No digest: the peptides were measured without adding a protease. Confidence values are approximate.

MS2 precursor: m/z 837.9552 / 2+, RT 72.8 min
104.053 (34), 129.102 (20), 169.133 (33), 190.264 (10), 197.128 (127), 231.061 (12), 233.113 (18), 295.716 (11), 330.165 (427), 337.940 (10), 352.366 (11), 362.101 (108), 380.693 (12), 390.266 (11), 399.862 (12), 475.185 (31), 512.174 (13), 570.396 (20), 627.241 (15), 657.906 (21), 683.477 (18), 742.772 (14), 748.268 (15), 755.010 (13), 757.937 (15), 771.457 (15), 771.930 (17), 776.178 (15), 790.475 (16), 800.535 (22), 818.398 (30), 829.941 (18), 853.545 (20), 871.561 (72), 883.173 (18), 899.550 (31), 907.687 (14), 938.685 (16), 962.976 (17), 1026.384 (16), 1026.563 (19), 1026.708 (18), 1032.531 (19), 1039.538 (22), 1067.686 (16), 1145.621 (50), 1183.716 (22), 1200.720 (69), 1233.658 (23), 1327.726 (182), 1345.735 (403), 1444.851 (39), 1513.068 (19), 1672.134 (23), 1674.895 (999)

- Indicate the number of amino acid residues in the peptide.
  It has 15 residues.

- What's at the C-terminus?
  That is aspartate (D).

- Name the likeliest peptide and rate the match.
  * DDMISTLKKISIPVD	high, 99%

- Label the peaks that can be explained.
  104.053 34 imm M
129.102 20 ?
169.133 33 PV-CO internal
190.264 10 ?
197.128 127 PV internal
231.061 12 b2
233.113 18 y2
295.716 11 ?
330.165 427 y3
337.940 10 ?
352.366 11 ?
362.101 108 b3
380.693 12 ?
390.266 11 ?
399.862 12 ?
475.185 31 b4
512.174 13 ?
570.396 20 ?
627.241 15 ?
657.906 21 ?
683.477 18 ?
742.772 14 ?
748.268 15 ?
755.010 13 ?
757.937 15 ?
771.457 15 y7
771.930 17 y14-NH3^2+
776.178 15 ?
790.475 16 ?
800.535 22 ?
818.398 30 ?
829.941 18 ?
853.545 20 ?
871.561 72 ?
883.173 18 ?
899.550 31 y8
907.687 14 ?
938.685 16 ?
962.976 17 ?
1026.384 16 ?
1026.563 19 ?
1026.708 18 ?
1032.531 19 b9
1039.538 22 ?
1067.686 16 ?
1145.621 50 b10
1183.716 22 ?
1200.720 69 y11
1233.658 23 ?
1327.726 182 b12-H2O
1345.735 403 b12
1444.851 39 y13
1513.068 19 ?
1672.134 23 ?
1674.895 999 parent